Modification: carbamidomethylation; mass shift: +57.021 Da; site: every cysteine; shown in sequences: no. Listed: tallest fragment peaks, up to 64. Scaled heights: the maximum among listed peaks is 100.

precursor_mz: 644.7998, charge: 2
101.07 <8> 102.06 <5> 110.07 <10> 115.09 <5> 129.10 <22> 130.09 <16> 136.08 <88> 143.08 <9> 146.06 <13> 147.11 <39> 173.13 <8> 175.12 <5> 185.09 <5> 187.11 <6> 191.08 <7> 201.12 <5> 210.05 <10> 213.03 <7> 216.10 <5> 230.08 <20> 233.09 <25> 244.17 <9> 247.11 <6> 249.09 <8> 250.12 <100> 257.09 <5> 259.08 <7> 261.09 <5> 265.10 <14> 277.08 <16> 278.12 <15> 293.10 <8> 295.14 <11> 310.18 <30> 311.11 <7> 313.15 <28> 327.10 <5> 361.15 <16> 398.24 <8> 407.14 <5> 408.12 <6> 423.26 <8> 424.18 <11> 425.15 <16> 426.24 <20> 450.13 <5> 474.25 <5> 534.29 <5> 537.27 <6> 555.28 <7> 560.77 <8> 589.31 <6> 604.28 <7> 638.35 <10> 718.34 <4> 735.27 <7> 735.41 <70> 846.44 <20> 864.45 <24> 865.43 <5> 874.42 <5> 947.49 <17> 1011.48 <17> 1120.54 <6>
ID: NYM(+15.99)EPSQIYK
ID confidence: 99%
Alternatives: none close
Mods: oxidation on M3; Calculated mass: 1287.5805 Da; Share of listed intensity explained: 71%; Bonds covered: 7 of 9; Species: Caenorhabditis elegans; Precursor neutral mass: 1287.585 Da; Residues whose order the peaks leave open: N1-Y2, S6-Q7
Identified fragments: 250.12 a2, 136.08 immonium Y, 735.41 y6, 147.11 y1, 310.18 y2, 313.15 internal PSQ, 864.45 y7, 129.10 y1-H2O, 426.24 internal PSQI, 846.44 y7-H2O, 1011.48 y8, 947.49 y8-CH4SO, 361.15 b3-CH4SO, 130.09 y1-NH3, 425.15 b3, 277.08 internal M(+15.99)E, 278.12 b2, 295.14 internal PSQ-H2O, 638.35 y5, 423.26 y3, 249.09 internal M(+15.99)E-CO, 101.07 immonium Q, 311.11 internal YM(+15.99), 259.08 internal M(+15.99)E-H2O, 408.12 b3-NH3, 261.09 b2-NH3, 407.14 b3-H2O, 534.29 y4-NH3, 102.06 immonium E, 185.09 internal PS, 216.10 internal SQ

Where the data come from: The study covers Caenorhabditis elegans and Homo sapiens. Proteolytic enzyme: trypsin. The instrument was Q Exactive HF, and the fragmentation method was HCD.